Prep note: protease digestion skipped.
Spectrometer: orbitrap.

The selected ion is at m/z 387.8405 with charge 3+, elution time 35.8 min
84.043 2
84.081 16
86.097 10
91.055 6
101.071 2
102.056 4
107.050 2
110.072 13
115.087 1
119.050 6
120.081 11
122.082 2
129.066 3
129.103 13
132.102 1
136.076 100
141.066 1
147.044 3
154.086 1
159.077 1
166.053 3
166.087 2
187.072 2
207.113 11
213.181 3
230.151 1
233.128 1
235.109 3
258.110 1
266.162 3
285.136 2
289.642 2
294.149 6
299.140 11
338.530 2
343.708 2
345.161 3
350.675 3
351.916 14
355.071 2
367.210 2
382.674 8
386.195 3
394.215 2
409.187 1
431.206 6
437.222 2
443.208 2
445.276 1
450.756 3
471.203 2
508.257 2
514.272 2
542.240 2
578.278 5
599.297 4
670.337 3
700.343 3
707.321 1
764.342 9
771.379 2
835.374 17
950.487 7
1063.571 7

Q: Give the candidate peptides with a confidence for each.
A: YYAGEFHKM(+15.99)
Probability correct: 0.99
Not ruled out: none

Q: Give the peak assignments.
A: y1 166.05; y2 294.15; y3 431.21; y4 578.28; y4++ 289.64; y5 707.32; y6 764.34; y6++ 382.67; y7 835.37; y2-CH4SO 230.15; y3-CH4SO 367.21; y5-H2O++ 345.16; y6-CH4SO 700.34; y6-CH4SO++ 350.68; y7-CH4SO 771.38; y7-H2O++ 409.19; a2 299.14; internal-AG-CO 101.07; internal-AG 129.07; internal-GE-CO 159.08; internal-GE 187.07; internal-YA-CO 207.11; internal-YA 235.11; internal-AGE 258.11; internal-HK 266.16; internal-FH 285.14; internal-GEFH 471.20; immonium E-H2O 84.04; immonium K-NH3 84.08; immonium E 102.06; immonium H 110.07; immonium F 120.08; immonium Y 136.08

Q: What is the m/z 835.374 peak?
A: Assignment for m/z 835.374: y7, i.e. the last 7 residues (AGEFHKM), charge 1+.